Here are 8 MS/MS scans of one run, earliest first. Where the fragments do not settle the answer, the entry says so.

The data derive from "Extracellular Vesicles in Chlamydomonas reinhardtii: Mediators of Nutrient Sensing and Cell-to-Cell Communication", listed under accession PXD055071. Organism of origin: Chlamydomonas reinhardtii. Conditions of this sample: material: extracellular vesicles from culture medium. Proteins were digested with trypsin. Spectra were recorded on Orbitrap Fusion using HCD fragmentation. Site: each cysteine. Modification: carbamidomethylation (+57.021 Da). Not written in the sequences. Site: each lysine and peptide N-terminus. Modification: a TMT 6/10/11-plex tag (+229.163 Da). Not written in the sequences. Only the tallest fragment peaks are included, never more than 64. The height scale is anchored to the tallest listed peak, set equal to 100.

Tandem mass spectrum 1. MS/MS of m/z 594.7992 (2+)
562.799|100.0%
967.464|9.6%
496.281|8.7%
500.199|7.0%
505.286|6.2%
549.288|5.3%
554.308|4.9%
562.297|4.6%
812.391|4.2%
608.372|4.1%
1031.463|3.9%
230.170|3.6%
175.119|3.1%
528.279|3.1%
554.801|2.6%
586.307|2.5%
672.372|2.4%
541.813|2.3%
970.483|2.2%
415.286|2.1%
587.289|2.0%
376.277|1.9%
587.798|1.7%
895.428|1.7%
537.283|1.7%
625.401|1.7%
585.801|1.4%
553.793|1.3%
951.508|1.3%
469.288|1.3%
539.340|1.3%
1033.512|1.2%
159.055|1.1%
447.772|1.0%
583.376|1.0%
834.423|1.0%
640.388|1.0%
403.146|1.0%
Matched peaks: y_4 = 403.146, y_5 +P = 500.199, y_8 +GVR = 812.391, b_8^2 = 528.279, b_4-64 = 625.401, b_4-17 = 672.372, precursor-64^2 = 562.799, precursor-18^2 = 585.801, cleaved tag = 230.170
Potential peptides:
* M(ox)GVRPPGDD | leaning

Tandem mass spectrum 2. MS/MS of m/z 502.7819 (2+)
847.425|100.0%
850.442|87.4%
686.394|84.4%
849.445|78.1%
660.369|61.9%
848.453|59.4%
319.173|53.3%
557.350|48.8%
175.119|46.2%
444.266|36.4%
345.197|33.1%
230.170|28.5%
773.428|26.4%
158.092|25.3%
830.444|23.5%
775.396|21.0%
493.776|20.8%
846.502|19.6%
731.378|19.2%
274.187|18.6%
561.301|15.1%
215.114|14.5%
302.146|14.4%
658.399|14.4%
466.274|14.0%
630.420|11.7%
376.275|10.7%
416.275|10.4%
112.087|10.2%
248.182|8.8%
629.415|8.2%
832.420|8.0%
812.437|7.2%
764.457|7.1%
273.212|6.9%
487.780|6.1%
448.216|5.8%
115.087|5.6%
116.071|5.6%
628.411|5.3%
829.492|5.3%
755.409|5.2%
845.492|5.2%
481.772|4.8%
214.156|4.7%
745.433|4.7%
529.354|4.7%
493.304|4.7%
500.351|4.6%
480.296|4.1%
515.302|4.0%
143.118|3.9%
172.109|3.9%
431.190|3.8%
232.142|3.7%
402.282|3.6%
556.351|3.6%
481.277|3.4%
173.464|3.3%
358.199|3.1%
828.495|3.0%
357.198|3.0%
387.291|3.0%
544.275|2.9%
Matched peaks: y_1 +R = 175.119, y_2 +G = 232.142, y_3 +S = 319.173, y_4 +E = 448.216, y_5 +L = 561.301, y_6 +V = 660.369, b_1 +D = 345.197, b_2 +V = 444.266, b_3 +L = 557.350, b_4 +E = 686.394, b_5 +S = 773.428, b_6 +G = 830.444, y_1-17 = 158.092, y_2-17 = 215.114, y_3-17 = 302.146, y_4-17 = 431.190, y_5-17 = 544.275, b_5-18 = 755.409, b_6-18 = 812.437, a_2 = 416.275, a_3 = 529.354, a_4 = 658.399, a_5 = 745.433, precursor-18^2 = 493.776, immonium R-17 = 112.087, cleaved tag = 230.170
Potential peptides:
* DVLESGR | fairly confident

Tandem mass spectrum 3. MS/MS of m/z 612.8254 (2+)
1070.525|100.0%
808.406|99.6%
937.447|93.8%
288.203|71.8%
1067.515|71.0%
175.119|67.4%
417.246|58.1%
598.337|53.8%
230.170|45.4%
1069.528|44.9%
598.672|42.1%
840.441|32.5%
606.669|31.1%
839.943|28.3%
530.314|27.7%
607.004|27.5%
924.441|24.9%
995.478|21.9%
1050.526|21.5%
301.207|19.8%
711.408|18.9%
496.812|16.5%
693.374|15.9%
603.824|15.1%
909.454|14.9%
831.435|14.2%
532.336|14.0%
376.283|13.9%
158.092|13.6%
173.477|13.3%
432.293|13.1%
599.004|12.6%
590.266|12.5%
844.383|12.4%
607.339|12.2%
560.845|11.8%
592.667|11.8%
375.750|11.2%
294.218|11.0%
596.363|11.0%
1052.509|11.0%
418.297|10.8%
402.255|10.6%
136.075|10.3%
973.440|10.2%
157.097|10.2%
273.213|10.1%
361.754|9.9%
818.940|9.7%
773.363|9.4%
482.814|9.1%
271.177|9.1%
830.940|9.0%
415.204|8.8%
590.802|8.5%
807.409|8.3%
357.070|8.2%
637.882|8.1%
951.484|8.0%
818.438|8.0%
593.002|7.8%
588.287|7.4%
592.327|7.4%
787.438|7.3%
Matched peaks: y_1 +R = 175.119, y_2 +L = 288.203, y_3 +E = 417.246, y_7 = 924.441, b_1 +A = 301.207, b_2 +T = 402.255, b_3 +Q = 530.314, b_4 +Y = 693.374, b_5 +D = 808.406, b_6 +E = 937.447, b_7 +L = 1050.526, y_1-17 = 158.092, y_2-17 = 271.177, a_1 = 273.213, a_6 = 909.454, precursor-18^2 = 603.824, immonium Y = 136.075, cleaved tag = 230.170
Potential peptides:
* ATQYDELR | fairly confident

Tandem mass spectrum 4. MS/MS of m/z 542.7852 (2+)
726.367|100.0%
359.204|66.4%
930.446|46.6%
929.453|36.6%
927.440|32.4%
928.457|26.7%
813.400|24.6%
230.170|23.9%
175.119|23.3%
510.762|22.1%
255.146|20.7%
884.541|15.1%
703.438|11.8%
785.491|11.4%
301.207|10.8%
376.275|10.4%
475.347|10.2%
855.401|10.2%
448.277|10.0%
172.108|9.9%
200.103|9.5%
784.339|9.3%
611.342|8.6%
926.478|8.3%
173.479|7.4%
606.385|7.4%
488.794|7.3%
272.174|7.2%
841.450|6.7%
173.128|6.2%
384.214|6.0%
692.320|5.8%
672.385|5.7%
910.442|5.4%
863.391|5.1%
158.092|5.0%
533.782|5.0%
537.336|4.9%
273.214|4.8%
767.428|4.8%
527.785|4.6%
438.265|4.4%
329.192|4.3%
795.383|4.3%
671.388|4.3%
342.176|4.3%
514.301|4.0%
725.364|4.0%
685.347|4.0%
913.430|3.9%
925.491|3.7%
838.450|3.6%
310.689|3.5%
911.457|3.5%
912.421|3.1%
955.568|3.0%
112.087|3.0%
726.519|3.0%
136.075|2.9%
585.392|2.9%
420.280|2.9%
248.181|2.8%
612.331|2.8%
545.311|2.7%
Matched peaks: y_1 +R = 175.119, y_2 +P = 272.174, y_3 +S = 359.204, b_1 +A = 301.207, b_2 +F = 448.277, b_3 +Y = 611.342, b_4 +D = 726.367, b_5 +S = 813.400, y_1-17 = 158.092, y_2-17 = 255.146, y_3-17 = 342.176, b_5-18 = 795.383, a_1 = 273.214, a_2 = 420.280, precursor-18^2 = 533.782, immonium R-17 = 112.087, immonium Y = 136.075, cleaved tag = 230.170
Potential peptides:
* AFYDSPR | fairly confident

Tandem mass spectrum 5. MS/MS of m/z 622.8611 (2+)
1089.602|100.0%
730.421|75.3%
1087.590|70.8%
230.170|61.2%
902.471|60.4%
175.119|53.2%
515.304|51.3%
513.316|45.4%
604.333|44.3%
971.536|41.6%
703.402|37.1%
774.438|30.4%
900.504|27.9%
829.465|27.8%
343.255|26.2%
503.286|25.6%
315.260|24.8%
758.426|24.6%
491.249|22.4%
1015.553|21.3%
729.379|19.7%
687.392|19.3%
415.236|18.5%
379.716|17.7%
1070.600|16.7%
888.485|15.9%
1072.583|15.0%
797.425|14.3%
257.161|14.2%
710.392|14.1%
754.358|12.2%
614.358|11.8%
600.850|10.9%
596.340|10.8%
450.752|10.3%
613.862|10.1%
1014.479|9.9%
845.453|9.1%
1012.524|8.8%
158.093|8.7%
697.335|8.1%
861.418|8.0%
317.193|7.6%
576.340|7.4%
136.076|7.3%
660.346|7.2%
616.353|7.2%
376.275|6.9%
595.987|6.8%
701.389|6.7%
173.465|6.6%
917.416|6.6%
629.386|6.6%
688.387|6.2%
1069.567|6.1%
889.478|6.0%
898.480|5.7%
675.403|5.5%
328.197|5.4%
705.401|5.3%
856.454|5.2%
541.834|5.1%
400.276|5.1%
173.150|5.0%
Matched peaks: y_1 +R = 175.119, y_8 = 730.421, y_9 +D = 845.453, y_10 +G = 902.471, b_1 +I = 343.255, b_2 +G = 400.276, b_3 +D = 515.304, b_4 +T = 616.353, b_5 +A = 687.392, b_6 +A = 758.426, b_7 +A = 829.465, b_8 +A = 900.504, b_9 +A = 971.536, b_10 +V = 1070.600, y_1-17 = 158.093, y_2-17 = 257.161, y_3-17 = 328.197, a_1 = 315.260, precursor-18^2 = 613.862, cleaved tag = 230.170
Potential peptides:
* IGDTAAAAAVR | confident

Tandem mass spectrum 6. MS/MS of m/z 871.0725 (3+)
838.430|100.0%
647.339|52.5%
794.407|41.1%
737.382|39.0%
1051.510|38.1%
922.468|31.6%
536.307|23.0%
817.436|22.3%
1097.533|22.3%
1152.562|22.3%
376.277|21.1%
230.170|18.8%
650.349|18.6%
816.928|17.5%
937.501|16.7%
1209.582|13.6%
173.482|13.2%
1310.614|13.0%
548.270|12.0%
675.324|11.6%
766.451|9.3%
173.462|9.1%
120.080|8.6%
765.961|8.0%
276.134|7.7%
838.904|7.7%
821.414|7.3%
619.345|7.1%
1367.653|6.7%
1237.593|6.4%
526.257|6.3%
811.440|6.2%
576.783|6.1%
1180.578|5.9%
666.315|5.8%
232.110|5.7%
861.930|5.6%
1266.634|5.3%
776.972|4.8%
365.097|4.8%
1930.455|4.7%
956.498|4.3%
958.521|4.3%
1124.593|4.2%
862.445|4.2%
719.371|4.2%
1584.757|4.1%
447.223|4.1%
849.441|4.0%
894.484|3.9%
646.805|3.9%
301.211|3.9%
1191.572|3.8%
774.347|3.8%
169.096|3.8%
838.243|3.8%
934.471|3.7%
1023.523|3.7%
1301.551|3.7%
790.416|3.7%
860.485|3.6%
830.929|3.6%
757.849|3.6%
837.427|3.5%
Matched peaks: y_1 +K = 376.277, y_2 +C = 536.307, y_3 +N = 650.349, y_4 +S = 737.382, y_5 +T = 838.430, y_6 +V = 937.501, y_7 +C = 1097.533, b_2 +GC = 447.223, b_3 +T = 548.270, b_4 +V = 647.339, b_5 +F = 794.407, b_6 +Q = 922.468, b_7 +E = 1051.510, b_8 +T = 1152.562, b_9 +G = 1209.582, b_11 +TG = 1367.653, y_4-18 = 719.371, y_9-64 = 1237.593, b_9-18 = 1191.572, a_4 = 619.345, internal FQ = 276.134, internal GM(ox)C = 365.097, immonium F = 120.080, cleaved tag = 230.170
Potential peptides:
* GCTVFQETGTGM(ox)CVTSNCK | confident

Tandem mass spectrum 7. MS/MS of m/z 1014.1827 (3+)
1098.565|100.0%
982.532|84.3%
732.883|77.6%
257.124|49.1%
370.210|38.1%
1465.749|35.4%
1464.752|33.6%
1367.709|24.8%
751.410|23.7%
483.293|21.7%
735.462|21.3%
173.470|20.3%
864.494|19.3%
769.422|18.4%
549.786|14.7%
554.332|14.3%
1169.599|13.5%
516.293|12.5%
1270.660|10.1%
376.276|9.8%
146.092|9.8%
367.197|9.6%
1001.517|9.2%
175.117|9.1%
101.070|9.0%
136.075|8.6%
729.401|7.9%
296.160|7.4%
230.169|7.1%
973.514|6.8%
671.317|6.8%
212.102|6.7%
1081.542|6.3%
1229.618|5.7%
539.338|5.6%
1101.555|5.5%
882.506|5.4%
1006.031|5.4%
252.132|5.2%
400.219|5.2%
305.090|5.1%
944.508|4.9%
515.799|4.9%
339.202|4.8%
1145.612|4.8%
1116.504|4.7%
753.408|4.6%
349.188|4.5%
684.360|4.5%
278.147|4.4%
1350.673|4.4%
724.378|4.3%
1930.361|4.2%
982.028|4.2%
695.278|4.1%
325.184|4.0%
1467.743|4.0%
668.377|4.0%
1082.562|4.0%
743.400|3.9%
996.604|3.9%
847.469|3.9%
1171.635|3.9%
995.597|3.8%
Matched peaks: no assignments
Potential peptides: unidentified

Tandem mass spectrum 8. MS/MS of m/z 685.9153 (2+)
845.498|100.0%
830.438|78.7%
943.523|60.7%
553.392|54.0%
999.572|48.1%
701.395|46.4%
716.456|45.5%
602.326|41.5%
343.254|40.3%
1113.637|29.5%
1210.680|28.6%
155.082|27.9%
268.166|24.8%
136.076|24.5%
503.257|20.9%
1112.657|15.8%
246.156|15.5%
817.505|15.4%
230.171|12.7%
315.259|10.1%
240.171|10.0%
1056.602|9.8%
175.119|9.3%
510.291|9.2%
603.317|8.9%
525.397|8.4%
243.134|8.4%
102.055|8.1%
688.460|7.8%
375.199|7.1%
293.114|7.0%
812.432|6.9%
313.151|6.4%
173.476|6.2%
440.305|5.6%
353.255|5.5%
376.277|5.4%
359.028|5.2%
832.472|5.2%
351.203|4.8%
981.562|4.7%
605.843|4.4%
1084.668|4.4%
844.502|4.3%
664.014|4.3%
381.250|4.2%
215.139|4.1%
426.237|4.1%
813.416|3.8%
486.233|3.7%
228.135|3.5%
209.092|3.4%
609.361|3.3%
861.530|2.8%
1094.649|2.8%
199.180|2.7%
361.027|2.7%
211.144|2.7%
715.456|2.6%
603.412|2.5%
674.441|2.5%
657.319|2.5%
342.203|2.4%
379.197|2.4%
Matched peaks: no assignments
Potential peptides: none found
Seems to contain ions of: LPIYEPGLLEVVQEAR, 3+, precursor 685.73. Ions: y_1 = 175.119, y_2 = 246.156, y_3 = 375.199, b_2 = 440.305, y_4 = 503.257, b_3 = 553.392, y_5 = 602.326, y_6 = 701.395, b_4 = 716.456, y_7 = 830.438, b_5 = 845.498, y_8 = 943.523, b_7 = 999.572, y_9 = 1056.602, b_8 = 1112.657, y_11 = 1210.680